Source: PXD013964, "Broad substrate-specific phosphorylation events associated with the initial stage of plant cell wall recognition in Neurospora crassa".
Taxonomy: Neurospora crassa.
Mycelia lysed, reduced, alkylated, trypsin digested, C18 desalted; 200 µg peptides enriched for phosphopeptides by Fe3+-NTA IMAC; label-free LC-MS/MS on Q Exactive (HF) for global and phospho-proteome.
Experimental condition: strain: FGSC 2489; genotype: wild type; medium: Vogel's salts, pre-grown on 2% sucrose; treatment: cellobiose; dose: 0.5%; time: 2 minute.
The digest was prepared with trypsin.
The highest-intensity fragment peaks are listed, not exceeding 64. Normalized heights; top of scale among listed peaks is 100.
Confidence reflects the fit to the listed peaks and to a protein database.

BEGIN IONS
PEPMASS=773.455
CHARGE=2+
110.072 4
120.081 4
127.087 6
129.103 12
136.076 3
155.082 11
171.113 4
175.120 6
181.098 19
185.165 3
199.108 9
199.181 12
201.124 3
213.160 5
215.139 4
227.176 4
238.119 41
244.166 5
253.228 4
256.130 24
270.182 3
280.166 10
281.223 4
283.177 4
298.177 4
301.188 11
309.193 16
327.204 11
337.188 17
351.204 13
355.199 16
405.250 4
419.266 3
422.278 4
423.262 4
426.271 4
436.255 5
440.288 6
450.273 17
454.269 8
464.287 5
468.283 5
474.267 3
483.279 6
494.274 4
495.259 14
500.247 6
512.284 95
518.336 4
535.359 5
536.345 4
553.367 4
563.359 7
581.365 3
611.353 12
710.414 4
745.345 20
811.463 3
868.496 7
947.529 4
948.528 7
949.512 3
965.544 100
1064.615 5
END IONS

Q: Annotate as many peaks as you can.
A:
- y2 +PK, 244.166
- y3 +G, 301.188
- y5 +PN, 512.284
- y6 +V, 611.353
- y7 +V, 710.414
- y8 +T, 811.463
- y9 +G, 868.496
- y10 +P, 965.544
- y10(2+), 483.279
- y11 +V, 1064.615
- b2 +LL, 227.176
- b6, 581.365
- y1-H2O, 129.103
- y3-H2O, 283.177
- y5-NH3, 495.259
- y10-H2O, 947.529
- y10-H2O(2+), 474.267
- b5-H2O, 464.287
- b6-H2O, 563.359
- a2, 199.181
- int. GP-CO, 127.087
- int. GP, 155.082
- int. LG, 171.113
- int. PT-H2O, 181.098
- int. PT, 199.108
- int. TV, 201.124
- int. GPT-H2O, 238.119
- int. GPT, 256.130
- int. PTV-H2O, 280.166
- int. PTV, 298.177
- int. GPTV, 355.199
- int. PGTVV, 454.269

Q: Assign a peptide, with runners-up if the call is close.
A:
1. LLGPTVPGTVVPNGPK	0.99